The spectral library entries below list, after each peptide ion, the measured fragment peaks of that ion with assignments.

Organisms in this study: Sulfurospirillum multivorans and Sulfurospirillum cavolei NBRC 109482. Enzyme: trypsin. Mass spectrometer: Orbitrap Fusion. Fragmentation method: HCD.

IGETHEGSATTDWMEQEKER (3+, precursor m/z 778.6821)
<pre>
110.071  75 "imm(H)"
129.102  50
130.065  120
133.043  76
159.092  905 "imm(W)"
171.113  112 "b2"
173.453  59
175.119  257 "y1"
239.114  97 "int(TH)"
261.090  43 "int(ME)"
267.109  68 "int(HE)"
274.118  50 "int(DW-CO)"
288.119  51 "int(GET)"
290.132  43 "int(WM-CO)"
300.155  81 "b3"
302.114  53 "int(DW)"
304.162  138 "y2"
305.092  200
318.129  55 "int(WM)"
327.166  84
336.177  56 "y5-H2O^2"
336.669  56 "y5-NH3^2"
345.182  39 "y5^2"
368.156  46 "int(ETH)"
400.699  98 "y6-H2O^2"
409.704  93 "y6^2"
418.176  82
425.178  53 "int(GETH)"
432.257  236 "y3"
475.225  220 "y7^2"
483.220  72 "b10-H2O^2"
510.268  126 "a5"
517.245  77
520.253  51 "b5-H2O"
524.739  44
533.744  55 "b11-H2O^2"
538.263  176 "b5"
554.222  75
559.751  101 "y8-NH3^2"
561.300  257 "y4"
568.264  429 "y8^2"
591.258  84 "b12-H2O^2"
600.263  218 "b12^2"
625.778  99 "y9^2"
626.315  41
639.310  52 "a6"
645.284  170
667.306  261 "b6"
672.331  75 "y5-NH3"
676.302  101 "y10^2"
678.967  176 "y17^3"
679.303  284 "y17^3 isotope"
684.298  54 "b13-H2O^2"
689.359  471 "y5"
693.303  108 "b13^2"
715.977  37
716.311  58
721.981  55 "y18^3"
724.328  48 "b7"
726.826  87 "y11^2"
734.985  46
740.988  274 "y19^3"
760.385  82
762.345  58 "y12^2"
766.677  46
767.010  80
772.680  225 "precursor-H2O^3"
799.324  50
800.391  107 "y6-H2O"
801.377  64 "y6-NH3"
805.862  49 "y13^2"
811.360  94 "b8"
818.402  999 "y6"
825.367  41 "y14-H2O^2"
826.401  43
834.372  340 "y14^2"
852.349  44
864.387  76 "b9-H2O"
882.397  168 "b9"
889.888  107 "y15-H2O^2"
898.893  300 "y15^2"
932.416  64 "y7-NH3"
940.439  155
949.443  782 "y7"
965.434  95 "b10-H2O"
967.422  292 "y16^2"
983.444  95 "b10"
1017.946  80 "y17^2"
1039.507  220
1084.493  43 "b11"
1086.436  77
1110.978  97 "y19^2"
1135.522  289 "y8"
1138.577  157
1181.510  81 "b12-H2O"
1199.519  589 "b12"
1250.550  188 "y9"
1251.659  42
1351.597  98 "y10"
1385.599  92 "b13"
</pre>
Conf.: 99%

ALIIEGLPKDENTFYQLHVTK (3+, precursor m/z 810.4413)
<pre>
110.071  96 "imm(H)"
120.081  98 "imm(F)"
129.102  118 "y1-H2O"
130.086  33 "y1-NH3"
136.076  105 "imm(Y)"
147.113  80 "y1"
157.134  475 "a2"
173.454  46
185.129  830 "b2"
187.072  29 "int(EG)"
199.181  260 "int(LI-CO)"
209.140  31 "int(HV-CO)"
215.139  44 "int(IE-CO)"
226.155  234 "int(PK)"
227.176  163 "int(LI)"
237.135  72 "int(HV)"
243.134  104 "int(IE)"
248.161  150 "y2"
253.191  151
291.166  36
292.129  32 "int(YQ)"
298.213  745 "b3"
300.155  215 "int(IEG)"
314.171  80
341.182  49 "int(PKD)"
347.229  150 "y3"
350.219  32 "int(LHV)"
356.218  42 "int(IIE)"
371.193  24
383.302  45 "a4"
385.245  92
399.261  32
411.297  86 "b4"
413.240  116 "int(IIEG)"
427.255  110
444.751  38 "y7^2"
470.225  42 "int(PKDE)"
484.290  247 "y4"
498.329  24
512.345  23 "a5"
518.285  30 "y8^2"
526.325  29
540.340  33 "b5"
542.273  31 "int(YQLH)"
584.268  56 "int(PKDEN)"
597.374  149 "y5"
640.331  34
641.342  54
667.306  46
685.317  106 "int(PKDENT)"
687.329  57
707.422  23 "y6-H2O"
708.402  35 "y6-NH3"
710.446  38 "b7"
711.374  29 "y18^3"
725.432  165 "y6"
736.863  54
749.403  22
769.375  23
772.383  27
787.389  46
796.393  23
821.916  25
832.385  76
836.904  40
842.924  27
851.435  106 "y14-H2O^2"
851.932  157 "y14-NH3^2"
860.440  999 "y14^2"
886.437  35
886.939  43
888.496  332 "y7"
893.446  62
916.983  72 "b16^2"
936.489  49 "y16-H2O^2"
942.980  48
945.493  356 "y16^2"
949.987  25
989.508  26
992.004  23
992.502  38
995.449  46
1001.009  209 "y17-H2O^2"
1010.014  454 "y17^2"
1035.564  146 "y8"
1057.552  54 "y18-H2O^2"
1066.556  479 "y18^2"
1097.550  22
1123.099  149 "y19^2"
1123.509  40
1136.612  73 "y9"
1156.568  32
1231.635  35
1236.591  48
1250.656  59 "y10"
1373.651  25
1379.698  48 "y11"
1472.720  28
1494.725  75 "y12"
1719.873  59 "y14"
</pre>
Conf.: 99%

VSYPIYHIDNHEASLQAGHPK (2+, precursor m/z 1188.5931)
<pre>
110.071  246 "imm(H)"
129.102  54 "y1-H2O"
132.066  108
132.121  176
132.125  59
132.177  75
136.076  153 "imm(Y)"
167.093  53
171.065  52
173.450  230
173.454  669
183.149  85 "int(PI-CO)"
211.144  63 "int(PI)"
226.155  63 "y2-H2O"
235.119  68 "int(HP)"
238.130  47
244.166  331 "y2"
266.125  62 "int(AGH)"
332.161  124 "b3-H2O"
363.213  51 "y3-H2O"
374.207  144 "int(YPI)"
381.224  126 "y3"
438.246  159 "y4"
443.229  72
447.224  121 "b4"
483.271  53
509.283  193 "y5"
511.266  74 "int(PIYH)"
532.312  52 "a5"
542.298  66 "b5-H2O"
560.308  109 "b5"
614.352  70
624.350  67 "int(PIYHI)"
637.342  108 "y6"
705.360  73 "b6-H2O"
705.831  67
723.372  63 "b6"
739.378  65 "int(PIYHID)"
750.425  115 "y7"
818.901  71 "y15-NH3^2"
824.403  57
827.409  328 "y15^2"
832.435  114 "a7"
837.460  140 "y8"
842.420  87 "b7-H2O"
847.961  73
860.430  365 "b7"
878.432  98
892.430  131
899.936  48 "y16-H2O^2"
908.496  256 "y9"
908.940  399 "y16^2"
934.455  70 "b16^2"
945.521  63 "a8"
952.463  441
955.505  58 "b8-H2O"
969.970  87 "b17^2"
973.515  192 "b8"
990.481  56
998.484  122 "b18^2"
998.983  190 "b18^2 isotope"
1004.999  65 "y18-H2O^2"
1005.499  173 "y18-NH3^2"
1014.008  999 "y18^2"
1037.535  163 "y10"
1053.014  508
1058.004  61 "b19-H2O^2"
1059.004  105
1067.011  653 "b19^2"
1087.037  58 "y19-NH3^2"
1088.543  220 "b9"
1095.541  272 "y19^2"
1115.538  51 "b20^2"
1124.544  132
1130.547  49 "y20-NH3^2"
1132.526  59
1136.558  60
1139.055  78 "y20^2"
1139.562  125 "y20^2 isotope"
1145.567  71
1146.068  154
1149.560  152
1160.507  67
1170.581  62
1174.595  144 "y11"
1178.607  71
1179.585  393 "precursor-H2O^2"
1180.083  841 "precursor-NH3^2"
1202.585  57 "b10"
1273.674  69
1278.633  55
1288.640  250 "y12"
1340.648  54
1403.668  289 "y13"
1468.688  93 "b12"
1516.752  232 "y14"
1539.721  53 "b13"
1653.813  176 "y15"
1816.872  80 "y16"
1895.481  49
</pre>
Conf.: 99%

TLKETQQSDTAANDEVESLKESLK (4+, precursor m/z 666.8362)
<pre>
129.102  394 "y1-H2O"
130.086  79 "y1-NH3"
136.076  121
145.097  59 "int(TA-CO)"
147.113  185 "y1"
173.092  76 "int(TA)"
186.088  46 "int(AN)"
187.144  999 "a2"
189.087  49 "int(DT-CO)"
199.072  56 "int(DT-H2O)"
201.124  48 "int(SL)"
203.066  47 "int(SD)"
215.139  299 "b2"
217.082  65 "int(DT)"
230.077  65 "int(ND)"
233.165  213
245.077  49 "int(DE)"
260.197  55 "y2"
261.160  127
270.109  66
276.134  52
286.104  62 "int(SDT-H2O)"
301.115  54 "int(AND)"
304.114  49 "int(SDT)"
334.140  95
337.198  50
342.190  58 "b6-H2O^2"
347.229  127 "y3"
351.195  97 "b6^2"
352.151  74
357.141  44
359.120  74 "int(NDE)"
359.156  51 "int(ETQ)"
359.709  99
389.219  53
415.225  80 "b7^2"
430.158  43 "int(ANDE)"
454.267  56 "b4-H2O"
458.262  72 "y4-H2O"
465.235  42
472.278  83 "b4"
476.272  144 "y4"
487.252  93 "int(KETQ)"
504.279  52
516.801  76 "y9^2"
528.286  119
528.778  171
537.291  138
555.315  43 "b5-H2O"
566.779  63 "b10^2"
572.318  48 "y10-H2O^2"
573.326  95 "b5"
581.323  77 "y10^2"
589.332  67
590.353  65
598.284  54
604.368  156 "y5"
610.826  238
615.311  100
638.837  130 "y11^2"
649.318  57
683.373  73 "b6-H2O"
695.858  334 "y12^2"
701.384  222 "b6"
702.344  49
702.417  86
717.452  64 "y6"
722.866  42 "y13-NH3^2"
731.377  619 "y13^2"
741.427  71
744.421  60
766.896  437 "y14^2"
770.396  72
804.485  245 "y7"
808.911  46 "y15-NH3^2"
811.397  47
811.731  80
817.370  66
817.417  314 "y15^2"
817.737  87
829.444  69 "b7"
865.928  64 "y16-H2O^2"
869.466  60
874.933  216 "y16^2"
886.987  43
888.495  74
909.444  78 "y17-H2O^2"
915.516  60 "y8-H2O"
918.451  209 "y17^2"
933.527  364 "y8"
945.517  337
973.968  60 "y18-NH3^2"
1031.502  51 "b9"
1032.596  195 "y9"
1056.550  103
1073.576  198
1161.638  101 "y10"
1276.667  97 "y11"
1390.710  80 "y12"
1461.747  43 "y13"
</pre>
Conf.: 99%

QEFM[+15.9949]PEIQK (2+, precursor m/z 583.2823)
<pre>
103.054  15
129.066  32
129.102  321 "y1-H2O"
130.086  92 "y1-NH3"
147.113  172 "y1"
166.053  16
167.082  18
171.113  26
175.119  25
195.077  59
199.108  21 "int(PE-CO)"
203.118  21
212.103  70
213.087  64
214.086  102
227.103  115 "int(PE)"
230.114  133 "a2"
239.150  28
240.098  110 "b2-H2O"
240.134  54
241.082  81 "b2-NH3"
242.150  40 "int(IQ)"
257.161  104 "y2-H2O"
258.109  116 "b2"
258.145  170 "y2-NH3"
275.171  146 "y2"
276.170  41
284.197  25
286.140  16
295.111  94 "int(FM[+15.9949])"
312.192  20
340.187  85 "int(PEI)"
342.145  17
349.198  22 "y6-CH4SO^2"
353.219  16
357.213  20
359.172  18
360.156  83
366.655  26
370.140  24
380.652  34
381.197  33 "y6^2"
387.167  45 "b3-H2O"
388.151  368 "b3-NH3"
388.256  151 "y3"
405.177  53 "b3"
405.213  27
406.143  16
422.732  20 "y7-CH4SO^2"
440.251  16
443.193  44
448.234  16
454.731  25 "y7^2"
468.246  107 "int(PEIQ)"
470.204  27
471.188  18
486.256  26
487.223  16 "int(M[+15.9949]PEI)"
509.280  54
517.176  16
517.299  36 "y4"
521.207  23 "int(EFM[+15.9949]P)"
533.764  37
534.203  130 "b4-H2O"
535.186  109 "b4-NH3"
542.278  239
542.771  184
552.213  23 "b4"
565.272  20
565.764  25
574.277  400 "precursor-H2O^2"
576.293  43
578.330  19
596.341  26 "y5-H2O"
597.325  40 "y5-NH3"
608.283  24
614.352  999 "y5"
634.291  18
689.377  40
696.301  51
697.389  63 "y6-CH4SO"
704.316  28
760.299  110 "b6-H2O"
760.415  89
761.388  117 "y6"
768.314  43
809.385  36
810.369  16
817.400  22
844.458  119 "y7-CH4SO"
845.388  29
873.383  91 "b7-H2O"
881.398  31
889.458  217
908.456  175 "y7"
937.443  29
938.427  33
973.500  21 "y8-CH4SO"
1001.442  42 "b8-H2O"
1037.500  30 "y8"
</pre>
Conf.: 99%